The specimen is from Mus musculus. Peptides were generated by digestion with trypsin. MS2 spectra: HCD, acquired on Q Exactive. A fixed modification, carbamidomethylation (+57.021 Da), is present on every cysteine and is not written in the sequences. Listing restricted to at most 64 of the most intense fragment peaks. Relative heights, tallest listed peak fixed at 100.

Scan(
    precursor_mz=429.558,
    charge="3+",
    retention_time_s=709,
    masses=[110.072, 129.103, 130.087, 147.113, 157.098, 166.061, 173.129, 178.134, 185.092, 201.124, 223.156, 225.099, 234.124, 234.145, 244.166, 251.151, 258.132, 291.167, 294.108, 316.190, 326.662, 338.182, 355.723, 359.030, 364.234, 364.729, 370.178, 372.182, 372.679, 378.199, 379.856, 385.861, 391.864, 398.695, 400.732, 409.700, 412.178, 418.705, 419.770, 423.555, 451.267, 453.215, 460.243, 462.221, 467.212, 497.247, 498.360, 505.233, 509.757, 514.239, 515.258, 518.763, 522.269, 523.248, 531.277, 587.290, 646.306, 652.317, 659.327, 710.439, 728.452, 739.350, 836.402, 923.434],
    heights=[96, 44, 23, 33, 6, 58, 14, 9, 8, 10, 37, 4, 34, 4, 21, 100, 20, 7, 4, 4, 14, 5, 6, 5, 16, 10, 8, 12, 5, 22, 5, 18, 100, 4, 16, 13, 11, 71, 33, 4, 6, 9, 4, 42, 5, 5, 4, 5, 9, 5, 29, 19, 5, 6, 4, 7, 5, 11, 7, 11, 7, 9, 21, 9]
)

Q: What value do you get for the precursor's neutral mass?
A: The expression (m/z − 1.00728) × 3 evaluates to 1285.652 Da.

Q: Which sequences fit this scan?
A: IHLSPSHHSGSK
How sure: almost certain, 99%
Other contenders: none

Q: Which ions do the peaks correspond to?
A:
147.113  y(1)
234.145  y(2)
291.167  y(3)
378.199  y(4)
515.258  y(5)
258.132  y(5)^2+
652.317  y(6)
326.662  y(6)^2+
739.350  y(7)
370.178  y(7)^2+
836.402  y(8)
418.705  y(8)^2+
923.434  y(9)
462.221  y(9)^2+
518.763  y(10)^2+
587.290  y(11)^2+
391.864  y(11)^3+
251.151  b(2)
364.234  b(3)
451.267  b(4)
129.103  y(1)-H2O
130.087  y(1)-NH3
497.247  y(5)-H2O
409.700  y(8)-H2O^2+
453.215  y(9)-H2O^2+
509.757  y(10)-H2O^2+
223.156  a(2)
423.555  p-H2O^3+
157.098  internal-SP-CO
173.129  internal-LS-CO
185.092  internal-SP
201.124  internal-LS
225.099  internal-SH
338.182  internal-HLS
110.072  imm H